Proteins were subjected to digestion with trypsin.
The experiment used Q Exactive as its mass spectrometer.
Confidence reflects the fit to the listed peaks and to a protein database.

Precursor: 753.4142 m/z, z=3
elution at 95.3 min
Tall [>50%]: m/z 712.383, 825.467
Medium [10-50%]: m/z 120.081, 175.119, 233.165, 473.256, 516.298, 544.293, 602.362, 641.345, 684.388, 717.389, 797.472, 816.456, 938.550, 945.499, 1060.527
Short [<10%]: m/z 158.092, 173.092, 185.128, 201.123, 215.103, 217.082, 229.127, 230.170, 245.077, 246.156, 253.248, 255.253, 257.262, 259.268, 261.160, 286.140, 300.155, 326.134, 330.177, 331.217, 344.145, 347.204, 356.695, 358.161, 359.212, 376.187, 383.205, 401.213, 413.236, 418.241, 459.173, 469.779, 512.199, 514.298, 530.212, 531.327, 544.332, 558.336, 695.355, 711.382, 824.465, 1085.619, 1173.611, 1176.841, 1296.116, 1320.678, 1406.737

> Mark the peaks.
- 175.12: y1
- 246.16: y2
- 347.20: y3
- 418.24: y4
- 531.33: y5
- 602.36: y6
- 717.39: y7
- 816.46: y8
- 945.50: y9
- 1060.53: y10
- 1173.61: y11
- 1320.68: y12
- 359.21: b1
- 473.26: b2
- 544.29: b3
- 641.35: b4
- 712.38: b5
- 825.47: b6
- 938.55: b7
- 1085.62: b8
- 158.09: y1-NH3
- 229.13: y2-NH3
- 330.18: y3-NH3
- 401.21: y4-NH3
- 514.30: y5-NH3
- 695.36: b5-NH3
- 331.22: a1
- 516.30: a3
- 684.39: a5
- 797.47: a6
- 173.09: internal AT
- 185.13: internal AI
- 215.10: internal VD
- 217.08: internal DE-CO
- 233.17: internal IF-CO
- 245.08: internal DE
- 261.16: internal IF
- 286.14: internal VDA
- 300.16: internal DAI
- 326.13: internal DEV-H2O
- 344.15: internal DEV
- 358.16: internal IDE
- 376.19: internal FID
- 459.17: internal DEVD
- 120.08: immonium F
- 230.17: whole tag

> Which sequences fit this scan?
(+229.16)-ENAPAIIFIDEVDAIATAR, secure

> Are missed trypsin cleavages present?
Zero missed sites.

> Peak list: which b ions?
b1, b2, b3, b4, b5, b6, b7 and b8.

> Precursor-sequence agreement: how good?
The mass error is +2.2 ppm, as the calculated m/z is 753.4125.